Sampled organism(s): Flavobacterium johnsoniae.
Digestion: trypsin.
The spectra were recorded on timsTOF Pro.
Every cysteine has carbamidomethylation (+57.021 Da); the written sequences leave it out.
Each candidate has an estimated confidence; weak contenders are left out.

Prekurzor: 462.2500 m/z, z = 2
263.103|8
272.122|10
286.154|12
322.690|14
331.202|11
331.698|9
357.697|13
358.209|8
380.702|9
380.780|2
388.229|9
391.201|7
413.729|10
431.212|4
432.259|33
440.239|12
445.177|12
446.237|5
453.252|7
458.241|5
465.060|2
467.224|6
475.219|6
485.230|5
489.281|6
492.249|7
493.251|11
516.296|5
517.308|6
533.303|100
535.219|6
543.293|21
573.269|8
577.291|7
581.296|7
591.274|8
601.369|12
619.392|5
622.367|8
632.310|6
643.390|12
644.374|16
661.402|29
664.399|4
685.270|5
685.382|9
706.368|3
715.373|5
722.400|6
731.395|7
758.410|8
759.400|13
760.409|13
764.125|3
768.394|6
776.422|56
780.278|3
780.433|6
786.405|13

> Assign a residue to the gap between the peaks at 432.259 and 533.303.
Delta = 101.044; match: threonine (T) (residue mass 101.048).

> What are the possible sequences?
FDKTGTVR (very strong, 99%)

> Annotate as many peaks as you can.
b2 (263.103), y6-NH3++ (322.690), y6++ (331.202), y3-NH3 (358.209), b3 (391.201), y4 (432.259), p-H2O++ (453.252), b4-NH3 (475.219), b4 (492.249), y5 (533.303), b6-H2O (632.310), y6-H2O (643.390), y6-NH3 (644.374), y6 (661.402), y7-H2O (758.410), y7-NH3 (759.400), y7 (776.422)

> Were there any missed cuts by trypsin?
1: after K3.

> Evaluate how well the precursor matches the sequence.
Calculation gives m/z 462.2509, hence an error of -1.9 ppm.

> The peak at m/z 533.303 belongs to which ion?
The signal at m/z 533.303 corresponds to y5, namely the last 5 residues (TGTVR), charge 1+.

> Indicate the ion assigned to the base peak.
It is y5 at m/z 533.303: the last 5 residues (TGTVR), charge 1+.